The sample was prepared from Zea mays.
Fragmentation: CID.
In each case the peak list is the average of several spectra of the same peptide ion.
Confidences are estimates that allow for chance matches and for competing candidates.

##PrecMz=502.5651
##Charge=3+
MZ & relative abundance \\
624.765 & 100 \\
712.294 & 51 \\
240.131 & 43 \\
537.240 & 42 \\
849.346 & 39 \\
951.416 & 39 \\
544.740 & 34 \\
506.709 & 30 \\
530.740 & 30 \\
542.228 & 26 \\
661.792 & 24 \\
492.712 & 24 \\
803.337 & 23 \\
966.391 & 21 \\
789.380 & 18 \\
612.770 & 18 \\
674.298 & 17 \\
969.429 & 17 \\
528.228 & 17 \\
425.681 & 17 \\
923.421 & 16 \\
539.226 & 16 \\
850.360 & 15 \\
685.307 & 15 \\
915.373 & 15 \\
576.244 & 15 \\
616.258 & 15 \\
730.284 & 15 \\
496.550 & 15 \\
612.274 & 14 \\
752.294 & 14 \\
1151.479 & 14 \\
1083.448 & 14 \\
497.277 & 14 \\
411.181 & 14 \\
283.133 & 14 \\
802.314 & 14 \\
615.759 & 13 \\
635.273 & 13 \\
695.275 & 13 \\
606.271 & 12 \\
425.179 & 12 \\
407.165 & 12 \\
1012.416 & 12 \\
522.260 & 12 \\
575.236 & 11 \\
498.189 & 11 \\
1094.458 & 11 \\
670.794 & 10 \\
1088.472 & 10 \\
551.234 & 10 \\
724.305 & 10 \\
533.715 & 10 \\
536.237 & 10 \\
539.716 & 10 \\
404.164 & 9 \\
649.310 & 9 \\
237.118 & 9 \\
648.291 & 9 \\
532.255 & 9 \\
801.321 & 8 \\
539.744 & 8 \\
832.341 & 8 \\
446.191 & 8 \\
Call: EKPGQYEHHYAF (confidence 99%)
Mods: none | Elemental formula: C70H92N18O20 | Bonds covered: 9 of 11
Peak assignments:
237.118	y2
240.131	b2-H2O
283.133	internal-PGQ
404.164	internal-EHH
446.191	internal-PGQY
496.550	prec-H2O+++
522.260	b5-H2O
537.240	y4
539.226	y8-NH3++
544.740	b9-H2O++
575.236	internal-PGQYE
576.244	y9++
615.759	y10-H2O++
616.258	y10-NH3++
624.765	y10++
635.273	b10++
661.792	b11-H2O++
670.794	b11++
674.298	y5
685.307	b6-H2O
712.294	internal-PGQYEH
803.337	y6
951.416	b8-H2O
966.391	y7
969.429	b8
1088.472	b9-H2O
1094.458	y8
1151.479	y9